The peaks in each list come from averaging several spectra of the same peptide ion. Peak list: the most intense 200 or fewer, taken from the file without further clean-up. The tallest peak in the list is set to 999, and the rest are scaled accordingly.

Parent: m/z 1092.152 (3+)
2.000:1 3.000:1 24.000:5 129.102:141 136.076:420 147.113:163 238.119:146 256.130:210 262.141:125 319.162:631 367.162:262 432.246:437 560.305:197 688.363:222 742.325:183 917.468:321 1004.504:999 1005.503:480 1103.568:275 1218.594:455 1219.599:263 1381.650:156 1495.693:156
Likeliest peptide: DEPGTEISAGWGSNSYQNYDVSTQQQLGDK (fairly confident, 90%)
Elemental formula: C138H204N38O55 | Monoisotopic mass: 3273.4334 Da | Share of listed intensity explained: 96% | Protein's organism: Escherichia coli
Fragment assignments: 147.113 = y1, 262.141 = y2, 319.162 = y3, 432.246 = y4, 560.305 = y5, 688.363 = y6, 917.468 = y8, 1004.504 = y9, 1103.568 = y10, 1218.594 = y11, 1381.650 = y12, 1495.693 = y13, 742.325 = b7, 129.102 = y1-H2O, 238.119 = int. PGT-H2O, 256.130 = int. PGT, 136.076 = imm Y, 1005.503 = y9 isotope, 1219.599 = y11 isotope

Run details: Taxon: Escherichia coli. Acquired with HCD fragmentation.